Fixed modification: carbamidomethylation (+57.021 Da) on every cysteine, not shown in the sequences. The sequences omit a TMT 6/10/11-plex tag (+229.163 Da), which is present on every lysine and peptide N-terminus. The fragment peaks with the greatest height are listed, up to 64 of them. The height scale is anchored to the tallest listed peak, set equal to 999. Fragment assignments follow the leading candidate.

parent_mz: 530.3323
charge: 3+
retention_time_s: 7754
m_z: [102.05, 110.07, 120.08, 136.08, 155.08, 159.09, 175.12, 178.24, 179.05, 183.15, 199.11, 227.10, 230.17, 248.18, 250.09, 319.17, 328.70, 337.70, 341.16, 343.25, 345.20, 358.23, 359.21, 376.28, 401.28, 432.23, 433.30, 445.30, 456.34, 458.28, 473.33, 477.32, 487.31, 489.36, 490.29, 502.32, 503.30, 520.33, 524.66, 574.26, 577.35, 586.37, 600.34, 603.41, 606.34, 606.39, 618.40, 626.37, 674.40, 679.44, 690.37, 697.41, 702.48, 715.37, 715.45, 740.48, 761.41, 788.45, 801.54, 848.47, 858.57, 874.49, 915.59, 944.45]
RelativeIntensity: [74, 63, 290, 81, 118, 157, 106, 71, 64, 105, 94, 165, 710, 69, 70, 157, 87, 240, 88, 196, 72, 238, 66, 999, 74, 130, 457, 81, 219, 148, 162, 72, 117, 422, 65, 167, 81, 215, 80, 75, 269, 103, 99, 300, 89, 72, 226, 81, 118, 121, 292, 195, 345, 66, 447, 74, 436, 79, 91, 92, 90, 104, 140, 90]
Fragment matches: 120.08 is Imm-F | 155.08 is internal-GP | 230.17 is cleaved tag | 328.70 is y5-H2O^2 | 337.70 is y5^2 | 343.25 is b1 | 376.28 is y1 | 433.30 is y2 | 456.34 is b2 | 502.32 is y3-H2O | 503.30 is y3-NH3 | 520.33 is y3 | 577.35 is y4 | 603.41 is b3 | 674.40 is y5 | 702.48 is b4 | 788.45 is y7 | 801.54 is b5 | 858.57 is b6 | 915.59 is b7
Peptide matches:
* IIFVVGGPGSGK	near certain
Mods: only the fixed ones
Elemental formula: C69[13C]8H127N15[15N]2O18
Precursor error: -0.2 ppm
Explained intensity: 48%
Bonds covered: 11 of 11
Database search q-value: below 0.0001
Protein: Adenylate kinase isoenzyme 1 (AK1, A0ABI8ALV9)
Protein's organism: Felis catus
Order not fixed by the main ion series: none

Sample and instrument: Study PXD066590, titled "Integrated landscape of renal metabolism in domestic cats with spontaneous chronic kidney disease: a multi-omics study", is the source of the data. The sample analysed here came from Felis catus. The sample: material: kidney cortex. Protease for the digest: trypsin. Measurements were performed with Orbitrap Fusion Lumos as the instrument.